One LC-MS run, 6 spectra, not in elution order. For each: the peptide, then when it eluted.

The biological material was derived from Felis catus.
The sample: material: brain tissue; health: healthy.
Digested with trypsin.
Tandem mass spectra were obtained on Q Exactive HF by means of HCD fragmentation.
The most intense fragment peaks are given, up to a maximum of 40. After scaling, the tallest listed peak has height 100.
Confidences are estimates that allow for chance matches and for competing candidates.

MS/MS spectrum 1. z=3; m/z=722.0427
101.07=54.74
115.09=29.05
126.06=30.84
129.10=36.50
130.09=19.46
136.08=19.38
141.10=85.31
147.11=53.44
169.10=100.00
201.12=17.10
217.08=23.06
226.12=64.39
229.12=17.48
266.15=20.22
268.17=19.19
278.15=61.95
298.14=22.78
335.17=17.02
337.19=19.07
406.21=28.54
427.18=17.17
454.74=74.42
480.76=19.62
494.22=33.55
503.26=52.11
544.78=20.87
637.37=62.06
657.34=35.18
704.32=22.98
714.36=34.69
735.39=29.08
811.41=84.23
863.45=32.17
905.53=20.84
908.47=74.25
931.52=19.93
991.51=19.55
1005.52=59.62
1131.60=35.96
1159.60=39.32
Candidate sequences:
* APQQGRPPQAQPPPGPGPAGMK: firm
Fragment matches: 101.07: imm. Q, 129.10: y1-H2O, 130.09: y1-NH3, 141.10: a2, 147.11: y1, 169.10: b2, 226.12: int. PQ, 278.15: y2, 335.17: y3, 406.21: y4, 454.74: y10++, 480.76: b9++, 503.26: y5, 657.34: y7, 714.36: y8, 735.39: b7, 811.41: y9, 908.47: y10, 1005.52: y11, 1131.60: a11, 1159.60: b11
RT (min): 25.9

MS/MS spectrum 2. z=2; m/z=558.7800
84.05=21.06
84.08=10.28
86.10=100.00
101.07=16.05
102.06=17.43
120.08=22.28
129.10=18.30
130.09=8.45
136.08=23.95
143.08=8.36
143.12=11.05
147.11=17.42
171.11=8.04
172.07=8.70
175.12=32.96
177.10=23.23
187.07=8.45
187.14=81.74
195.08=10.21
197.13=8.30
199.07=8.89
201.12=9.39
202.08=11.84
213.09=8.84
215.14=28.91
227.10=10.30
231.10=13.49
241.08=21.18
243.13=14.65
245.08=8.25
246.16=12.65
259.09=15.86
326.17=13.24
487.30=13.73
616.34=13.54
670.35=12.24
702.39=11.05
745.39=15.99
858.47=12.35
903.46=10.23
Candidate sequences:
* EELEELQAR: firm
Fragment matches: 84.05: imm. E-H2O, 86.10: imm. L/I, 101.07: imm. Q, 102.06: a1, 175.12: y1, 231.10: a2, 241.08: b2-H2O, 246.16: y2, 259.09: b2, 487.30: y4, 616.34: y5, 745.39: y6, 858.47: y7
RT (min): 31.4

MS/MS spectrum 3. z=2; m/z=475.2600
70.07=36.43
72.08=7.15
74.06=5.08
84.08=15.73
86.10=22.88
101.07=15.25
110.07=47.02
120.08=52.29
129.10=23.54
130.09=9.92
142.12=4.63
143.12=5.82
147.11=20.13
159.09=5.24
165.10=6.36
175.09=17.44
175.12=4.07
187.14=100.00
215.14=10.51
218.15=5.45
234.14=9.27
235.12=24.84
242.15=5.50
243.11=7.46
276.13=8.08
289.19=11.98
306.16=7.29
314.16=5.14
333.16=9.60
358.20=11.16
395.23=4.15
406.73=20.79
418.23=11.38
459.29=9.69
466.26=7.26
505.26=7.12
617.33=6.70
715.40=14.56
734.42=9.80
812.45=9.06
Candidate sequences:
* HPPISPSSK: firm
Fragment matches: 70.07: imm. P, 84.08: imm. K-NH3, 86.10: imm. L/I, 110.07: imm. H, 129.10: y1-H2O, 130.09: y1-NH3, 147.11: y1, 234.14: y2, 235.12: b2, 314.16: b3-H2O, 358.20: y7++, 395.23: int. PPIS, 406.73: y8++, 418.23: y4, 466.26: precursor-H2O++, 505.26: y5, 715.40: y7, 812.45: y8
RT (min): 178.7

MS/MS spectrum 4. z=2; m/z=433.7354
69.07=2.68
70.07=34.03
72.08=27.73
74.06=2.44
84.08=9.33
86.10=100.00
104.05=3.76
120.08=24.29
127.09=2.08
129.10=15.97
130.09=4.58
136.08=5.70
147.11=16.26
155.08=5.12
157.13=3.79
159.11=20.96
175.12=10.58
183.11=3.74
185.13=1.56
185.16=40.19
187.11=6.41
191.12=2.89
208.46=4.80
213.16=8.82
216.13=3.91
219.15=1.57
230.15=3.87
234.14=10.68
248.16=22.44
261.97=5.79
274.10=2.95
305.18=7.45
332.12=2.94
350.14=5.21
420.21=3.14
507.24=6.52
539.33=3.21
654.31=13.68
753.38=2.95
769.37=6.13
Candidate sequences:
* IVFSDASK: firm
Fragment matches: 72.08: imm. V, 84.08: imm. K-NH3, 86.10: imm. L/I, 120.08: imm. F, 129.10: y1-H2O, 130.09: y1-NH3, 147.11: y1, 185.16: a2, 213.16: b2, 216.13: y2-H2O, 234.14: y2, 274.10: int. SDA, 305.18: y3, 332.12: int. FSD-H2O, 350.14: int. FSD, 420.21: y4, 507.24: y5, 654.31: y6, 753.38: y7
RT (min): 157.8

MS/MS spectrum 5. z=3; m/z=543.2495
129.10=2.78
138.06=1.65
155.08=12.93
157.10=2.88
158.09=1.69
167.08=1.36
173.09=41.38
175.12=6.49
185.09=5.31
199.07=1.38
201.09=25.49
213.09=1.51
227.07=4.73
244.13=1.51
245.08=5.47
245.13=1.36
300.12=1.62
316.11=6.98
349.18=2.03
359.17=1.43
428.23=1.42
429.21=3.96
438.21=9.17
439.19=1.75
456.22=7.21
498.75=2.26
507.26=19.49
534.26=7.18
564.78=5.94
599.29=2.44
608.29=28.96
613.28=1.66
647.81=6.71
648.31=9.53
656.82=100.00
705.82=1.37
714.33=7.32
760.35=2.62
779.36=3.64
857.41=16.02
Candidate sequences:
* AEDPSDRPPEGQSSR: firm
Fragment matches: 157.10: int. PS-CO, 158.09: y1-NH3, 167.08: int. PS-H2O, 173.09: a2, 175.12: y1, 185.09: int. PS, 201.09: b2, 213.09: int. DP, 227.07: int. ED-H2O, 245.08: int. ED, 245.13: y2-NH3, 300.12: int. DPS, 316.11: b3, 349.18: y3, 359.17: int. SDR, 429.21: y8++, 438.21: y12+++, 456.22: int. PSDR, 498.75: y9-NH3++, 507.26: y9++, 534.26: y5, 564.78: y10++, 599.29: y11-H2O++, 608.29: y11++, 647.81: y12-H2O++, 648.31: y12-NH3++, 656.82: y12++, 705.82: y13-NH3++, 714.33: y13++, 760.35: y7, 857.41: y8
RT (min): 9.5

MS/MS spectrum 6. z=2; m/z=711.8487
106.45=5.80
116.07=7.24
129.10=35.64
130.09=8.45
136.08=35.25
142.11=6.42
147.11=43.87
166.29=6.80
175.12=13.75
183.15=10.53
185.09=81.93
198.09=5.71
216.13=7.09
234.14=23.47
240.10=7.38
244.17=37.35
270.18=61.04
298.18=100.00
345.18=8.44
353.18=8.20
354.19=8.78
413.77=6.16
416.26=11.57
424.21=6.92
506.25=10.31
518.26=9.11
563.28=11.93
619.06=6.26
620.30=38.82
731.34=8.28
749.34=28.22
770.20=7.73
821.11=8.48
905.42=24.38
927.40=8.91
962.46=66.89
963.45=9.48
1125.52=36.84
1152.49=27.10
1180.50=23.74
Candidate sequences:
* (+42.01)-AALYGGVEGGGSQSK: firm
Fragment matches: 129.10: y1-H2O, 130.09: y1-NH3, 136.08: imm. Y, 147.11: y1, 185.09: b2, 216.13: y2-H2O, 234.14: y2, 270.18: a3, 298.18: b3, 345.18: y3-NH3, 506.25: y5, 518.26: b5, 563.28: y6, 620.30: y7, 731.34: y8-H2O, 749.34: y8, 905.42: y10, 962.46: y11, 1125.52: y12
RT (min): 75.5